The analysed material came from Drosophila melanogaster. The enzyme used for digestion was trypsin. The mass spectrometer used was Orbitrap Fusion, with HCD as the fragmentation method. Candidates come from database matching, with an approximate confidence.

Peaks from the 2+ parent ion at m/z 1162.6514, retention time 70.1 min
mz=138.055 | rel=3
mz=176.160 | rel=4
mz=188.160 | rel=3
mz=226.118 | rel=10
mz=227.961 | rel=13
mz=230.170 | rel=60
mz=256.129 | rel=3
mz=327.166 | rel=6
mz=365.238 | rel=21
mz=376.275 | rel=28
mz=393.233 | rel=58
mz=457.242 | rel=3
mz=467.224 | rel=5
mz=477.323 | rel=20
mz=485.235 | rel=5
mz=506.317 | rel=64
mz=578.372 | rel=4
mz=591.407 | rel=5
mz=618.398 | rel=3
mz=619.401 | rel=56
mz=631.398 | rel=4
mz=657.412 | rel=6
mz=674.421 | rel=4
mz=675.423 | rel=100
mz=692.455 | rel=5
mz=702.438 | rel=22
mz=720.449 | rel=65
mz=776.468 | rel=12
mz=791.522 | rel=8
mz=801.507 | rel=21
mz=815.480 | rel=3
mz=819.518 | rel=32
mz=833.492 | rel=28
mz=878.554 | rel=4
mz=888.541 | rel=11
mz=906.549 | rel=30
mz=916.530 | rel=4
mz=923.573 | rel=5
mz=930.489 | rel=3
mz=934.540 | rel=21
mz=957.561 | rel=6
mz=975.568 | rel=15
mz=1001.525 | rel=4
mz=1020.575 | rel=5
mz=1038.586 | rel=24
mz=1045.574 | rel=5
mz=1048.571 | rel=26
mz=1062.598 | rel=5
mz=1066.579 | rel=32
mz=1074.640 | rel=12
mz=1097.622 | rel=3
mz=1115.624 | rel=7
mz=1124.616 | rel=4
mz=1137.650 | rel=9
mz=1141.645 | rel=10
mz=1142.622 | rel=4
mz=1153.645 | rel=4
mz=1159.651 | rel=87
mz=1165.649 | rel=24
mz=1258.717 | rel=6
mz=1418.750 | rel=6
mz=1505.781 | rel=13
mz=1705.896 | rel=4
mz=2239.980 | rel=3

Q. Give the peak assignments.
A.
y1 +K(tmt): 376.275
y2 +T: 477.323
y3 +T: 578.372
y4 +P: 675.423
y5 +T: 776.468
y6 +G: 833.492
y7 +T: 934.540
y8 +Q: 1062.598
y9 +P: 1159.651
y10 +V: 1258.717
y11 +C(cam): 1418.750
y12 +S: 1505.781
y14 +TV: 1705.896
b1 +(tmt)-Y: 393.233
b2 +L: 506.317
b3 +L: 619.401
b4 +T: 720.449
b5 +V: 819.518
b6 +S: 906.549
b7 +C(cam): 1066.579
b8 +V: 1165.649
y4-H2O: 657.412
y6-H2O: 815.480
y7-H2O: 916.530
y8-NH3: 1045.574
y9-H2O: 1141.645
y9-NH3: 1142.622
b4-H2O: 702.438
b5-H2O: 801.507
b6-H2O: 888.541
b7-H2O: 1048.571
a1: 365.238
a3: 591.407
a4: 692.455
a5: 791.522
a6: 878.554
a7: 1038.586
a8: 1137.650
p-H2O^2+: 1153.645
int(PQ): 226.118
int(GTP): 256.129
int(PQT): 327.166
int(PQTGT): 485.235
cleaved tag: 230.170

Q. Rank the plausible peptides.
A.
- (tmt)-YLLTVSC(cam)VPQTGTPTTK(tmt) (prob. 0.99)

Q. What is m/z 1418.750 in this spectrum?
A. Identity of m/z 1418.750: y11 - the last 11 residues (CVPQTGTPTTK), charge 1+.

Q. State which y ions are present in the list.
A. y1, y2, y3, y4, y5, y6, y7, y8, y9, y10, y11, y12 and y14.

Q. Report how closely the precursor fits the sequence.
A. The theoretical value, m/z 1162.6504, yields a relative error of +0.8 ppm.

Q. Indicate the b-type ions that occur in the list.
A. b1, b2, b3, b4, b5, b6, b7 and b8.